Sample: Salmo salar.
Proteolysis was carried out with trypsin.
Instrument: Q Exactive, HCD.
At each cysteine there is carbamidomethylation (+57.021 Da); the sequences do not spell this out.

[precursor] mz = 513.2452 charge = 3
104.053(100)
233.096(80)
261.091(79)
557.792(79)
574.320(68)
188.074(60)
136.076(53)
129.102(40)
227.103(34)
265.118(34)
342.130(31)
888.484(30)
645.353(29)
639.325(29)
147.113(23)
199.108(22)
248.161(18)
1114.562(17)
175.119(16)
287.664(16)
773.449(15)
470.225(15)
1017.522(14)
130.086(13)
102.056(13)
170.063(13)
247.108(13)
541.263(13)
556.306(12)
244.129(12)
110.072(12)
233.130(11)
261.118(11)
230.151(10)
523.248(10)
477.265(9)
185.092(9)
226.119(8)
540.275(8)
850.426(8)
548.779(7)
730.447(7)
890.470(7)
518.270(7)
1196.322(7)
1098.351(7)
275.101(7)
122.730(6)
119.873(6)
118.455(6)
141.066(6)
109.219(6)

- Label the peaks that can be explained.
  102.056: immonium E; 104.053: immonium M; 129.102: y1-H2O; 130.086: y1-NH3; 136.076: immonium Y; 147.113: y1; 199.108: internal-PT; 227.103: internal-PE; 230.151: y2-H2O; 233.096: a2; 244.129: internal-DK; 248.161: y2; 261.091: b2; 287.664: y5++; 342.130: internal-PED; 470.225: internal-PEDK; 477.265: y4; 541.263: internal-PEDKA; 548.779: y10-H2O++; 556.306: y5-H2O; 557.792: y10++; 574.320: y5; 639.325: y11++; 645.353: y6; 773.449: y7; 888.484: y8; 1017.522: y9; 1114.562: y10

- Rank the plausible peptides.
  MEYPEDKAPTQTK - 0.99

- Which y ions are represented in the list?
  y1, y2, y4, y5, y6, y7, y8, y9, y10 and y11.

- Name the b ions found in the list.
  b2.

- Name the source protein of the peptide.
  Apolipoprotein B-100 (apoba, A0A1S3SQ44), residues 298 to 310.

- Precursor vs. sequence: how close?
  Error +0.5 ppm vs. calculated m/z 513.2449.